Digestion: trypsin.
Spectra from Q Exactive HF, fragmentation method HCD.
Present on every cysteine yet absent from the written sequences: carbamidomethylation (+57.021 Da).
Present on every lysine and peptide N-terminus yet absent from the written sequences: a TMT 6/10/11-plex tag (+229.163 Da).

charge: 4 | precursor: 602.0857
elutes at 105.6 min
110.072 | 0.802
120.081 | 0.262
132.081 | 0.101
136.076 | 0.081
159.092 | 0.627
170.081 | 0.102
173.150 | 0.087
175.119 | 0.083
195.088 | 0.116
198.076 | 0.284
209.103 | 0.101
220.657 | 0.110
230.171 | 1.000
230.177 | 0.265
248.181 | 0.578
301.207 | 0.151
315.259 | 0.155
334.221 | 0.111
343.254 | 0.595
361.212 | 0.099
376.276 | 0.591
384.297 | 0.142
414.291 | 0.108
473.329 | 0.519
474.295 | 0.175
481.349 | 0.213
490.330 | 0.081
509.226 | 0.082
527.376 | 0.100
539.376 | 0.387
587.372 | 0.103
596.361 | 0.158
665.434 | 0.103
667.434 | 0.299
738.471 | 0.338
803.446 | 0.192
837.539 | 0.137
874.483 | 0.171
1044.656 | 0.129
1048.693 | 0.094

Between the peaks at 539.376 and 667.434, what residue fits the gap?
Between the peaks lies a gap of 128.058, matching glutamine (Q), for which the residue mass is 128.059.

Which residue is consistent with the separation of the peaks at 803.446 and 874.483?
The gap equals 71.037 and corresponds to alanine (A), which has a residue mass of 71.037.

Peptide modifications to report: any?
None to report.

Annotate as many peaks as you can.
imm H = 110.072, imm W = 159.092, int(GH) = 195.088, int(HA) = 209.103, intact tag = 230.171, a1 = 315.259, b1 = 343.254, y1 = 376.276, y2 = 473.329, b3 = 539.376, y3 = 587.372, b4 = 667.434, b5 = 738.471, y5 = 803.446, b6 = 837.539, y6 = 874.483

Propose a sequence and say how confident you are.
IPVQAVWAGWGHASENPK
Estimated probability: 99%

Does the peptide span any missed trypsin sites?
No missed sites.

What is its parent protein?
Acetyl-CoA carboxylase 1 (ACACA, Q13085), residues 200 to 217 (not unique: other genes encoding it, 1).